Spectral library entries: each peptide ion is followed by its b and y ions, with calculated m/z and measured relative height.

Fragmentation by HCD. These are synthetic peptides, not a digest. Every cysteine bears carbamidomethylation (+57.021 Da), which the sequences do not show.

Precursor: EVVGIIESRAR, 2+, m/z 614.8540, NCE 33
MZ=175.119|INT=0.54 = y1
MZ=229.118|INT=0.68 = b2
MZ=246.156|INT=0.09 = y2
MZ=328.187|INT=0.08 = b3
MZ=366.212|INT=0.06 = y6(2+)
MZ=385.208|INT=0.33 = b4
MZ=422.754|INT=0.10 = y7(2+)
MZ=451.264|INT=0.30 = y8(2+)
MZ=489.289|INT=0.31 = y4
MZ=492.280|INT=0.06 = b9(2+)
MZ=498.292|INT=0.14 = b5
MZ=500.799|INT=1.00 = y9(2+)
MZ=550.333|INT=0.55 = y10(2+)
MZ=618.332|INT=0.22 = y5
MZ=731.416|INT=0.45 = y6
MZ=740.419|INT=0.03 = b7
MZ=844.500|INT=0.14 = y7
MZ=901.521|INT=0.54 = y8
MZ=983.552|INT=0.41 = b9
MZ=1000.590|INT=0.29 = y9
MZ=1054.589|INT=0.09 = b10

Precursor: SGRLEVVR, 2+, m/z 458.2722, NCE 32
MZ=145.061|INT=0.14 = b2
MZ=175.119|INT=1.00 = y1
MZ=272.148|INT=0.03 = b5(2+)
MZ=274.187|INT=0.10 = y2
MZ=301.162|INT=0.18 = b3
MZ=308.195|INT=0.02 = y5(2+)
MZ=321.682|INT=0.05 = b6(2+)
MZ=373.256|INT=0.32 = y3
MZ=386.245|INT=0.09 = y6(2+)
MZ=414.246|INT=0.04 = b4
MZ=414.756|INT=0.04 = y7(2+)
MZ=502.298|INT=0.43 = y4
MZ=543.289|INT=0.44 = b5
MZ=615.382|INT=0.66 = y5
MZ=642.357|INT=0.75 = b6
MZ=741.425|INT=0.51 = b7

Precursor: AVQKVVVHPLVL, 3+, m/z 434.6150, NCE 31
MZ=132.102|INT=0.88 = y1
MZ=171.113|INT=0.18 = b2
MZ=231.170|INT=0.07 = y2
MZ=299.171|INT=0.11 = b3
MZ=427.266|INT=0.06 = b4
MZ=431.269|INT=1.00 = b8(2+)
MZ=479.795|INT=0.33 = b9(2+)
MZ=526.335|INT=0.17 = b5
MZ=536.337|INT=0.39 = b10(2+)
MZ=585.872|INT=0.09 = b11(2+)
MZ=625.403|INT=0.14 = b6
MZ=724.472|INT=0.48 = b7
MZ=861.531|INT=0.72 = b8